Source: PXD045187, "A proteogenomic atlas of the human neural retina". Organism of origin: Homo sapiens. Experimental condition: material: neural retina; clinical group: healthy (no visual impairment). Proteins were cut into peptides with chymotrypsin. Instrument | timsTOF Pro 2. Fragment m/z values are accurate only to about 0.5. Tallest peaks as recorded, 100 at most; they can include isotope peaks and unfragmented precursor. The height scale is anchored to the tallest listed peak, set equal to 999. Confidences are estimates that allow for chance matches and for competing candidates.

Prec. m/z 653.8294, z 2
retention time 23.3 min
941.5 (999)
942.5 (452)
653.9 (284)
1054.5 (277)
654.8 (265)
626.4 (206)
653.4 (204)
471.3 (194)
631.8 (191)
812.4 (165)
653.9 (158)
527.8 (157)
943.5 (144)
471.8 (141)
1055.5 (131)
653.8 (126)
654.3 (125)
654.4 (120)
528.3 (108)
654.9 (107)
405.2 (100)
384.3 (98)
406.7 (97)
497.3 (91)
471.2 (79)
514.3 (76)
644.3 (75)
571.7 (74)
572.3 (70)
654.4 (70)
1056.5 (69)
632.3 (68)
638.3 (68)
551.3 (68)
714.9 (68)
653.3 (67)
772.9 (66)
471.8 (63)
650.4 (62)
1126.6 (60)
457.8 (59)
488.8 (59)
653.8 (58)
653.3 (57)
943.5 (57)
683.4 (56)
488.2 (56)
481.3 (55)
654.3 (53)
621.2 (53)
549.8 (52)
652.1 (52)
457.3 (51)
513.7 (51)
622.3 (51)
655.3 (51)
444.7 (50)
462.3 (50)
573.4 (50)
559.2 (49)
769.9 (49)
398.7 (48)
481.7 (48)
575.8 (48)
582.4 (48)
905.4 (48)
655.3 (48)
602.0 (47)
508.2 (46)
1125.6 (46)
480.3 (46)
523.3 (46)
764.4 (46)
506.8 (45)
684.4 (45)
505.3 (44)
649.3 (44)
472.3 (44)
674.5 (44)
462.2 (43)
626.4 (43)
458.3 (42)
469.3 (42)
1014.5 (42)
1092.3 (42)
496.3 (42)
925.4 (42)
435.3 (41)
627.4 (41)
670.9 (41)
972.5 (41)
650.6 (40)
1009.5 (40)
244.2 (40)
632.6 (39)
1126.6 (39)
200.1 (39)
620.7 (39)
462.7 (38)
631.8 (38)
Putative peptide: RQVLEGEEIAY - highly likely
PTMs: none | Chemical formula: C57H91N15O20 | Monoisotopic mass: 1305.6565 Da | Precursor mass error: -9.4 ppm | Share of listed intensity explained: 35% | Bonds covered: 8 of 10 | From protein: Lamin-B2 (LMNB2, Q03252) | Species: Homo sapiens | Residues whose order the peaks leave open: R1-V3
Ions assigned: 384.3 (b3), 406.7 (b7^2), 469.3 (a4), 471.3 (b8^2), 480.3 (b4-NH3), 497.3 (b4), 527.8 (b9^2), 626.4 (b5), 683.4 (b6), 812.4 (b7), 905.4 (y8-H2O), 941.5 (b8), 942.5 (b8 13C), 1054.5 (b9), 1055.5 (b9 13C), 1125.6 (b10)